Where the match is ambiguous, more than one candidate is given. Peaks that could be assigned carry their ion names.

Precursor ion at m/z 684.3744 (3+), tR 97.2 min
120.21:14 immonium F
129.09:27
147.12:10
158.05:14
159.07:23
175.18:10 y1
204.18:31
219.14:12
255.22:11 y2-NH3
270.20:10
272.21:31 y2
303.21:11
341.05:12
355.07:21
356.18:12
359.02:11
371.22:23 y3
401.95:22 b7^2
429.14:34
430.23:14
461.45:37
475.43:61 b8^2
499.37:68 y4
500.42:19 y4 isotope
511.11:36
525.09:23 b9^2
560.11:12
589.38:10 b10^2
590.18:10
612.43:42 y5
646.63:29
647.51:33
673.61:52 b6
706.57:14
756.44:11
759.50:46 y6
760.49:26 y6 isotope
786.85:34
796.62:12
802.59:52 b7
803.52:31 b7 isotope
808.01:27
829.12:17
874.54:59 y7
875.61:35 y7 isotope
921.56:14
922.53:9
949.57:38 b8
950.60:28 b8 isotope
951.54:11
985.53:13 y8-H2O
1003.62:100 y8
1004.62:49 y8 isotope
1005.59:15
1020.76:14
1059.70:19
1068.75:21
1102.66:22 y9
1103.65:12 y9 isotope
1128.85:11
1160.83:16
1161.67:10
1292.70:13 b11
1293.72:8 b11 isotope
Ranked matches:
1. KARGFLEFVEDFIQVPR (confidence 99%)
PTMs: none
Elemental formula: C96H147N25O25
Share of listed intensity explained: 59%
Cleavages seen: 11 of 16
Neutral mass: 2050.101 Da
Residues whose order the peaks leave open: K1-L6

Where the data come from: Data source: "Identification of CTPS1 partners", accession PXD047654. The sample comes from Homo sapiens. Sample conditions: strain: HEK293T; material: cells; extract: GFP-Trap immunoprecipitate, on-bead tryptic digest. Peptides were produced with trypsin as the protease. Run on Orbitrap Fusion, fragmented with HCD. Fragment tolerance: 0.5 m/z.